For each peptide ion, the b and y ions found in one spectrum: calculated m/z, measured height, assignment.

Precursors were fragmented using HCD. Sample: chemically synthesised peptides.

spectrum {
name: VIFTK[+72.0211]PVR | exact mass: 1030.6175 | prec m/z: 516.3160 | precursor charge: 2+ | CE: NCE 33
mass/charge|RelativeIntensity|ion
175.119|0.06|y1
213.160|0.17|b2
274.187|0.01|y2
286.182|0.03|y4++
336.706|0.04|y5++
360.228|0.01|b3
371.240|0.21|y3
410.240|0.06|y6++
461.276|0.01|b4
466.782|0.01|y7++
571.356|0.15|y4
672.404|0.31|y5
819.472|1.00|y6
932.556|0.06|y7
}

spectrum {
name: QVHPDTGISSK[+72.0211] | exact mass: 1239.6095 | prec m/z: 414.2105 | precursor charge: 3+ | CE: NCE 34
mass/charge|RelativeIntensity|ion
110.071|0.95|y1++
306.166|0.13|y2
365.193|0.11|b3
393.198|1.00|y3
438.719|0.03|y8++
462.246|0.03|b4
506.282|0.17|y4
563.304|0.26|y5
664.351|0.22|y6
735.342|0.06|b7
779.378|0.13|y7
876.431|0.21|y8
}

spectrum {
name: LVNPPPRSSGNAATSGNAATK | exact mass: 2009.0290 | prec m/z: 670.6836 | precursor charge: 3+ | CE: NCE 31
mass/charge|RelativeIntensity|ion
147.113|0.03|y1
213.160|0.26|b2
248.160|0.04|y2
319.198|0.02|y3
327.203|0.14|b3
375.193|0.03|y8++
390.235|0.02|y4
561.299|0.06|y6
648.331|0.12|y7
745.371|0.07|y16++
749.379|0.17|y8
793.898|0.41|y17++
820.416|0.07|y9
842.424|1.00|y18++
891.453|0.07|y10
899.446|0.42|y19++
}

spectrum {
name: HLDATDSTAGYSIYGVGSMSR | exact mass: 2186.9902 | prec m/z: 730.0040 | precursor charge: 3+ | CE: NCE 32
mass/charge|RelativeIntensity|ion
175.119|0.12|y1
251.150|0.11|b2
262.151|0.06|y2
366.177|0.04|b3
393.191|0.08|y3
421.188|0.03|b8++
428.703|0.04|y8++
437.214|0.05|b4
480.223|0.13|y4
485.217|0.08|b10++
537.245|0.55|y5
538.262|0.17|b5
610.265|0.07|b12++
636.313|0.15|y6
653.289|0.16|b6
693.335|0.95|y7
740.321|0.10|b7
841.369|0.10|b8
856.398|1.00|y8
912.406|0.21|b9
969.427|0.56|b10
1056.514|0.32|y10
1132.491|0.07|b11
1219.523|0.19|b12
1276.599|0.12|y12
1332.607|0.06|b13
1347.636|0.04|y13
}

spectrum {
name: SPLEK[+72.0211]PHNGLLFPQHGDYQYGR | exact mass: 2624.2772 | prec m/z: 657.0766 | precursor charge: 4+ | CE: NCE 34
mass/charge|RelativeIntensity|ion
175.119|0.94|y1
185.092|0.61|b2
232.140|0.08|y2
298.176|0.20|b3
375.169|0.08|y9+++
427.219|0.14|b4
494.237|1.00|y12+++
498.220|0.56|y8++
523.262|0.13|y4
573.301|0.15|b10++
610.776|0.82|y10++
634.640|0.19|y16+++
666.990|0.31|y17+++
684.310|0.17|y11++
686.326|0.85|y5
733.696|0.17|y18+++
801.353|0.24|y6
814.405|0.19|y20+++
825.905|0.15|y14++
858.374|0.96|y7
882.926|0.18|y15++
995.433|0.68|y8
999.982|0.37|y17++
1123.492|0.16|y9
1220.544|0.68|y10
}

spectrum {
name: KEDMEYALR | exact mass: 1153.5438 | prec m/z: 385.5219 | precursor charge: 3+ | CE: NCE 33
mass/charge|RelativeIntensity|ion
175.119|1.00|y1
258.145|0.16|b2
288.203|0.48|y2
359.240|1.00|y3
373.172|0.32|b3
504.212|0.15|b4
522.303|0.72|y4
633.255|0.11|b5
651.346|0.10|y5
}

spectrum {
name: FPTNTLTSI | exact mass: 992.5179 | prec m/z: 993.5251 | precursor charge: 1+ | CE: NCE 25
mass/charge|RelativeIntensity|ion
245.128|0.09|b2
346.176|0.08|b3
433.266|0.04|y4
460.219|0.32|b4
534.313|0.04|y5
561.267|0.59|b5
648.356|0.06|y6
674.351|1.00|b6
749.404|0.06|y7
775.398|0.66|b7
846.457|0.25|y8
862.430|0.33|b8
}

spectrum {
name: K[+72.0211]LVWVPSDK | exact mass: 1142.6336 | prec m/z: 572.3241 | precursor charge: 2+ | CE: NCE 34
mass/charge|RelativeIntensity|ion
147.113|0.05|y1
262.140|0.07|y2
314.207|0.23|b2
349.172|0.06|y3
413.276|0.20|b3
446.225|1.00|y4
545.293|0.16|y5
599.355|0.04|b4
698.424|0.02|b5
731.372|0.17|y6
830.441|0.27|y7
943.525|0.06|y8
}

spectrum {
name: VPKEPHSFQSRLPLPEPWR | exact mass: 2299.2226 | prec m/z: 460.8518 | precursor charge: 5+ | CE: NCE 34
mass/charge|RelativeIntensity|ion
175.119|0.23|y1
197.128|0.04|b2
229.629|0.19|y3++
230.131|0.04|b6+++
325.223|0.01|b3
342.677|0.06|y5++
344.692|0.03|b6++
361.198|0.17|y2
388.208|0.02|b7++
431.895|0.21|b11+++
454.266|0.12|b4
458.251|1.00|y3
460.258|0.16|y11+++
469.589|0.38|b12+++
501.940|0.17|b13+++
525.772|0.06|b9++
539.635|0.16|b14+++
569.288|0.12|b10++
587.294|0.06|y4
647.339|0.04|b11++
684.346|0.09|y5
688.378|0.02|b6
689.883|0.03|y11++
703.881|0.10|b12++
808.949|0.02|b14++
}